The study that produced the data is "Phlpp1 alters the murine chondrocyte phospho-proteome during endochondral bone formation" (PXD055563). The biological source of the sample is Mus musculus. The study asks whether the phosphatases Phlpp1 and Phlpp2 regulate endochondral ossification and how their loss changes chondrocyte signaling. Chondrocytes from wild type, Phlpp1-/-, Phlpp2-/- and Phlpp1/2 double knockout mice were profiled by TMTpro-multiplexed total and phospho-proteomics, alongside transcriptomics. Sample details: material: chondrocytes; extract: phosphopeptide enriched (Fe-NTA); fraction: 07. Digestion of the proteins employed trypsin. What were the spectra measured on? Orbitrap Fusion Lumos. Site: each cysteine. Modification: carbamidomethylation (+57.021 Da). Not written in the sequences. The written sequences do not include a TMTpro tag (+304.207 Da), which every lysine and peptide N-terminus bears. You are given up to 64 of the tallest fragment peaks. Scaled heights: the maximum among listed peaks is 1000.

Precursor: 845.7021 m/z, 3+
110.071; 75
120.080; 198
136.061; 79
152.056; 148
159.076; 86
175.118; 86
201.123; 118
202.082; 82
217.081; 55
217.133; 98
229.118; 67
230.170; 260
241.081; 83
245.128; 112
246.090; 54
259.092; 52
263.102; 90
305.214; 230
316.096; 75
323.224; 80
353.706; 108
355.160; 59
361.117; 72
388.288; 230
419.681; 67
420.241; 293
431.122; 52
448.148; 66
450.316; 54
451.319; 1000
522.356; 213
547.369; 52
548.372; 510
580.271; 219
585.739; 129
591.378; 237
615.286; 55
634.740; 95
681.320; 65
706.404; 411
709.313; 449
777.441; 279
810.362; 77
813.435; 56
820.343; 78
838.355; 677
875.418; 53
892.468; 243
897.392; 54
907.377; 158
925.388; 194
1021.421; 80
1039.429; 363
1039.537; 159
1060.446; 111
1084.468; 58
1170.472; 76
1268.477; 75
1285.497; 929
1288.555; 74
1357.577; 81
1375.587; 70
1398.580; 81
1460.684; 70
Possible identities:
- DCEESNMDIFDADS(ph)AK (prob. 0.99)
Mods: phosphorylation on S14
Molecular formula: C89[13C]14H162N21[15N]4O42PS2
Error: +0.2 ppm
Share of listed intensity explained: 73%
Bonds covered: 12 of 15
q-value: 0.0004
Residues the ladder does not order: F10-D11, A12-S14
What each peak is:
mz,ion
451.32,y1 +K
522.36,y2 +A
875.42,y5 +ADS(ph)
420.24,b1 +D
580.27,b2 +C
709.31,b3 +E
838.36,b4 +E
925.39,b5 +S
1039.43,b6 +N
1170.47,b7 +M
1285.50,b8 +D
1398.58,b9 +I
591.38,y3-H3PO4
706.40,y4-H3PO4
353.71,y4-H3PO4 2+
777.44,y5-H3PO4
892.47,y6-H3PO4
1039.54,y7-H3PO4
820.34,b4-H2O
907.38,b5-H2O
1021.42,b6-H2O
1268.48,b8-NH3
681.32,a3
810.36,a4
897.39,a5
201.12,int DI-CO
202.08,int SN
217.08,int ES
229.12,int DI
241.08,int EE-H2O
246.09,int NM
259.09,int EE
263.10,int FD
361.12,int NMD
448.15,int SNMD
120.08,imm(F)
305.21,whole tag